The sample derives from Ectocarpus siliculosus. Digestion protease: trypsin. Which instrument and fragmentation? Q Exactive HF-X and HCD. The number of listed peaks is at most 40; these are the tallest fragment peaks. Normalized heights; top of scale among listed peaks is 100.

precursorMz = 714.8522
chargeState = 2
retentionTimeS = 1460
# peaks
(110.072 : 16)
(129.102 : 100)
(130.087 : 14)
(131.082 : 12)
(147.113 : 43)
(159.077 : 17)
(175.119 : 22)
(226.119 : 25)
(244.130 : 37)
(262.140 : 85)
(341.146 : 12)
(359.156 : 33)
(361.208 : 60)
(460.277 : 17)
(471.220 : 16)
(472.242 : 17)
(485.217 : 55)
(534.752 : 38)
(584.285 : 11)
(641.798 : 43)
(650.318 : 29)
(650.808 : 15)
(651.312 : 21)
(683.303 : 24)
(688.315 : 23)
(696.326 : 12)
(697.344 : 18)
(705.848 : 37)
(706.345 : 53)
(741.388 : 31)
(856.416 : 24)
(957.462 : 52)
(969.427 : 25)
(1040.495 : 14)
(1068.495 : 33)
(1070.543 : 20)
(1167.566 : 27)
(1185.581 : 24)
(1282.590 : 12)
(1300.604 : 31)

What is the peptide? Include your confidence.
KDDLTDSGHVVDK (prob. 99%)

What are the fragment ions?
y1 at 147.113; y2 at 262.140; y3 at 361.208; y4 at 460.277; y7 at 741.388; y8 at 856.416; y9 at 957.462; y10 at 1070.543; y11 at 1185.581; y12 at 1300.604; y12++ at 650.808; b2 at 244.130; b3 at 359.156; b4 at 472.242; b6 at 688.315; b9 at 969.427; b9++ at 485.217; b10 at 1068.495; b10++ at 534.752; b11 at 1167.566; b11++ at 584.285; b12 at 1282.590; b12++ at 641.798; y1-H2O at 129.102; y1-NH3 at 130.087; b2-H2O at 226.119; b3-H2O at 341.146; a10 at 1040.495; p-H2O++ at 705.848; p-NH3++ at 706.345; imm(H) at 110.072; y12++ 13C at 651.312

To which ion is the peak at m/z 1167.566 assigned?
m/z 1167.566, ion b11, the first 11 residues (KDDLTDSGHVV), charge 1+.

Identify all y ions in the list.
y1, y2, y3, y4, y7, y8, y9, y10, y11 and y12.

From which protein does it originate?
6-phosphogluconate dehydrogenase, decarboxylating (Esi_0159_0020, D7FLC9), residues 252 to 264.